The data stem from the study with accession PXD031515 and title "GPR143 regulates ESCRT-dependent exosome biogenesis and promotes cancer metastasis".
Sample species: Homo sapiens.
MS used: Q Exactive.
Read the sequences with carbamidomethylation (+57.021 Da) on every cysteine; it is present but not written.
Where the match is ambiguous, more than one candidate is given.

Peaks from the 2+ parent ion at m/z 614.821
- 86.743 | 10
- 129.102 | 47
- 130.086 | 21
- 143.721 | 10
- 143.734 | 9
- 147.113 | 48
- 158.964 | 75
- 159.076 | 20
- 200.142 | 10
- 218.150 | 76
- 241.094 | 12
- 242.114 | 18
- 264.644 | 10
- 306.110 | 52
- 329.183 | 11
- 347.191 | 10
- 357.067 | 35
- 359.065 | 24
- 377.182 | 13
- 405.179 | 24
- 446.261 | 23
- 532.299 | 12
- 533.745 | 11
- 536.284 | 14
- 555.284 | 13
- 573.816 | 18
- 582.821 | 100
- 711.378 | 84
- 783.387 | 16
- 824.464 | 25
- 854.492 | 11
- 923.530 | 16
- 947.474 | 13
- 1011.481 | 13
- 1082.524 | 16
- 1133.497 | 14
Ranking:
1. TGM[Oxidation]VIHQVEAK - secure
Chemical formula: C52H89N15O17S
Theoretical neutral mass: 1227.6282 Da
Intensity explained: 70%
Backbone bonds with an ion: 8 of 10
Observed mass: 1227.627 Da
What each peak is:
129.10	y1-H2O
130.09	y1-NH3
147.11	y1
159.08	b2
200.14	y2-H2O
218.15	y2
242.11	b3-CH4SO
306.11	b3
329.18	y3-H2O
347.19	y3
377.18	a4
405.18	b4
446.26	y4
555.28	y10-H2O 2+
582.82	p-CH4SO 2+
711.38	y6
783.39	b7
824.46	y7
923.53	y8
1011.48	b9
1082.52	b10